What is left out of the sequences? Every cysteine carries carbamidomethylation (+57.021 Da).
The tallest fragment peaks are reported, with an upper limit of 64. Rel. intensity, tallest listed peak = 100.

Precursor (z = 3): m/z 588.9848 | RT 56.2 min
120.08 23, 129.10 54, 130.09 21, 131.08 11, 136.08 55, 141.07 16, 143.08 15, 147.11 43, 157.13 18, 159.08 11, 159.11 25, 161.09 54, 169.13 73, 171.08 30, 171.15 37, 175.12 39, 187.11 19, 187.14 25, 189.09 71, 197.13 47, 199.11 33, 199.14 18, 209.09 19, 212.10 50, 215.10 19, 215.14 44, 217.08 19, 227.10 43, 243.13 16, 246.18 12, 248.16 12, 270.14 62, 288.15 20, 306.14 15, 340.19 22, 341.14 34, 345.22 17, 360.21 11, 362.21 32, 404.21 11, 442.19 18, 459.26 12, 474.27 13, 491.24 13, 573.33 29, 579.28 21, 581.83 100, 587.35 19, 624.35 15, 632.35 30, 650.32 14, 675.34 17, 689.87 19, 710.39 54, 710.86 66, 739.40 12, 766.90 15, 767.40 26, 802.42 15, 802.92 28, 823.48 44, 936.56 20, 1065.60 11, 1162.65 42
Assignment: TSVVDTPEIIHAQQVK (0.99)
PTMs: none
Calculated mass: 1763.9418 Da
Matched intensity: 41%
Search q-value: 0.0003
Termini: one end was not made by the enzyme
Identified fragments:
129.10 → y1-H2O+
130.09 → y1-NH3+
147.11 → y1+
161.09 → a2+
171.08 → b2-H2O+
189.09 → b2+
246.18 → y2+
270.14 → b3-H2O+
288.15 → b3+
340.19 → int PEI
573.33 → y5+
581.83 → y10++
632.35 → y11++
689.87 → y12++
710.39 → y6+
739.40 → y13++
823.48 → y7+
936.56 → y8+
1065.60 → y9+
1162.65 → y10+

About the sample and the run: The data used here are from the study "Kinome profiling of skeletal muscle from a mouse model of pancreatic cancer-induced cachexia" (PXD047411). Source species: Mus musculus. Conditions of this sample: strain: C57BL/6J; material: quadriceps muscle; extract: multiplexed kinase inhibitor bead enrichment. Proteolysis: trypsin. How were the spectra acquired? On Q Exactive HF, using HCD.